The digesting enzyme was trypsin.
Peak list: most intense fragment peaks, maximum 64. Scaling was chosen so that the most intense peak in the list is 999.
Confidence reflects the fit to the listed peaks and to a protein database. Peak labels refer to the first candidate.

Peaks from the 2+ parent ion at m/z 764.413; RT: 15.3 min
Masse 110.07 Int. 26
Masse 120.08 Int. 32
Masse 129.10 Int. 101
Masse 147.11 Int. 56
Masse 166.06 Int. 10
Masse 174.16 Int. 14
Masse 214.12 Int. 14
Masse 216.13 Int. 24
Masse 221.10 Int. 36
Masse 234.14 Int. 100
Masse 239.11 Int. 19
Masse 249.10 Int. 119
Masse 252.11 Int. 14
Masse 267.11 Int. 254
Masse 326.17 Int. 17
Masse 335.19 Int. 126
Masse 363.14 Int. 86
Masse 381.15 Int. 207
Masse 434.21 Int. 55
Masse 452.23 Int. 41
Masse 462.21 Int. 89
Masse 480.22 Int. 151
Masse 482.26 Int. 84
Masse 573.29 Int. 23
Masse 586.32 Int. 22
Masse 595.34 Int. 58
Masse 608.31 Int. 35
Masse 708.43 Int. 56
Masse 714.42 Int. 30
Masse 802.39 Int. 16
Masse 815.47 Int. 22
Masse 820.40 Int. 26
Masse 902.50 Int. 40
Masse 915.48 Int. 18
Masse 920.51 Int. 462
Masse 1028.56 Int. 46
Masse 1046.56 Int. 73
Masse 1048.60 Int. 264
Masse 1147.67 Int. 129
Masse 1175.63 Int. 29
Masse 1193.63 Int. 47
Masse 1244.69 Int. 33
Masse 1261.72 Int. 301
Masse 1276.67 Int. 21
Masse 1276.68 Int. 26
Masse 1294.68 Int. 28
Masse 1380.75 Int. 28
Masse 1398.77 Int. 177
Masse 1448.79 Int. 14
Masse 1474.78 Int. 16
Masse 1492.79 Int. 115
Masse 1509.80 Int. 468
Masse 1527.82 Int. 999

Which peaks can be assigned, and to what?
1527.82  precursor
920.51  y8
1261.72  y11
1048.60  y9
267.11  b2
381.15  b3
1398.77  y12
480.22  b4
1147.67  y10
335.19  y3
249.10  b2-H2O
129.10  y1-H2O
234.14  y2
462.21  b4-H2O
363.14  b3-H2O
482.26  y4
1046.56  b9
595.34  y5
147.11  y1
708.43  y6
1193.63  b10
1028.56  b9-H2O
452.23  a4
902.50  y8-H2O
608.31  b5
1244.69  y11-NH3
120.08  immonium F
1175.63  b10-H2O
1294.68  b11
110.07  immonium H
820.40  b7
216.13  y2-H2O
586.32  int. PDILF
1276.67  b11-H2O
239.11  a2
915.48  b8-H2O
326.17  int. PDI
252.11  int. HN
214.12  int. NV

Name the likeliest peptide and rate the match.
EHNVKPDILFTSK (99%)

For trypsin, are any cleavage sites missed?
It has none.

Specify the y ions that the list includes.
y1, y2, y3, y4, y5, y6, y8, y9, y10, y11 and y12.

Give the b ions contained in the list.
b2, b3, b4, b5, b7, b9, b10 and b11.

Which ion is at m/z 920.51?
m/z 920.51 is assigned as y8, that is, the last 8 residues (PDILFTSK), charge 1+.